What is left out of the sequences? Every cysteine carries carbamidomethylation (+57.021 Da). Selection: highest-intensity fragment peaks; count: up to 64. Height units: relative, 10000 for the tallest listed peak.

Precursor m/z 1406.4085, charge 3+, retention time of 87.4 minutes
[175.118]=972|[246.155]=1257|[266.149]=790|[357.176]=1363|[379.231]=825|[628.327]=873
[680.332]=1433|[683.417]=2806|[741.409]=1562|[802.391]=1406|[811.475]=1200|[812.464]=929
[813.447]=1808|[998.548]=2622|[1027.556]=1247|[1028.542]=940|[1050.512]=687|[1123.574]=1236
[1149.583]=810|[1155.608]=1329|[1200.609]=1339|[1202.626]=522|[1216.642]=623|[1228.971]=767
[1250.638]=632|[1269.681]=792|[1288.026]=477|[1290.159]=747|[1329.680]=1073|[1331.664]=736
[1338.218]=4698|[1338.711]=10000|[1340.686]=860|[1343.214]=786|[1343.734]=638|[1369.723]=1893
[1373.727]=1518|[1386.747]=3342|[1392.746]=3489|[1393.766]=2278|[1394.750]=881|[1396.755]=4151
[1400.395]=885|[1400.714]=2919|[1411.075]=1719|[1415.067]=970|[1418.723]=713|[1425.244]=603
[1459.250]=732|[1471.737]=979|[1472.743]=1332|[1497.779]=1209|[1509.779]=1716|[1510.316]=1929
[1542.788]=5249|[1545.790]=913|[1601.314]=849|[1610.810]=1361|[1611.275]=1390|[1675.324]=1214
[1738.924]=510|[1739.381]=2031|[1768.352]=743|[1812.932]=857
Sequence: INELTGIKESDTGLAPPALWDLAADKQTLQSEQPLQVAR
How sure: probable, 90%
Modified residues: none; Elemental formula: C185H302N50O62; Precursor error: +0.5 ppm; Intensity explained: 51%; Taxon: Homo sapiens
Fragment annotation:
1338.711: y24^2+ 13C
1542.788: b15
1338.218: y24^2+
1400.714: prec-NH3^3+
683.417: y6
998.548: b9
1369.723: y12
813.447: y14^2+
741.409: b7
1373.727: y25^2+
357.176: b3
1200.609: b11
1155.608: y10
246.155: y2
1027.556: y9
1497.779: y13
811.475: y7
1329.680: y24-NH3^2+
175.118: y1
1400.395: prec-H2O^3+
628.327: b6
1601.314: y30-H2O^2+
379.231: internal LAPP
266.149: internal APP

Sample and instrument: Species: Homo sapiens. Sample conditions: extract: whole proteome; method: triplex SILAC (light/medium/heavy), basic reversed-phase fractionation, Q Exactive; silac mix: light lenalidomide 1 uM, medium lenalidomide 10 uM, heavy DMSO; fraction: 16. Digestion protease: trypsin. Peptide fragmentation: HCD.